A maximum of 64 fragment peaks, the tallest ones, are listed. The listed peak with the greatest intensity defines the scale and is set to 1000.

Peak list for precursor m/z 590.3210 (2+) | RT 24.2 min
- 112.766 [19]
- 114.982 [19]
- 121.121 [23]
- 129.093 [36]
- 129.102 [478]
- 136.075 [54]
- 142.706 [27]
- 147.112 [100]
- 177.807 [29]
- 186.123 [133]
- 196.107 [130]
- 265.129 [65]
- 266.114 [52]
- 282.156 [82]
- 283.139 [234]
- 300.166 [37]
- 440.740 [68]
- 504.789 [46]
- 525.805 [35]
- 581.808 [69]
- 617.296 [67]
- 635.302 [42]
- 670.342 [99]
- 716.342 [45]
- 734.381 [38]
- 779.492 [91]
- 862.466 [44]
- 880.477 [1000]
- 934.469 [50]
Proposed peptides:
1. NGKPISSSYVK (prob. 0.99)
PTMs: none; Calculated mass: 1178.6295 Da; Intensity explained: 79%; Neutral mass: 1178.627 Da; Stretches of unproven order: N1-G2, P4-I5, S6-Y9
Assigned peaks: y8 = 880.48, y1-H2O = 129.10, b3-NH3 = 283.14, int. GK = 186.12, y1 = 147.11, y6 = 670.34, b3-H2O = 282.16, precursor-NH3²⁺ = 581.81, y8²⁺ = 440.74, imm. Y = 136.08, b9 = 934.47, y9²⁺ = 504.79, y8-H2O = 862.47, int. PISSSY = 635.30, b3 = 300.17

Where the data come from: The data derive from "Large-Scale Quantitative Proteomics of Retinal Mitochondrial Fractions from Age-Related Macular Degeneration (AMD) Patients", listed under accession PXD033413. Species: Homo sapiens. Digestion: trypsin. Mass spectrometer used: Orbitrap Fusion Lumos.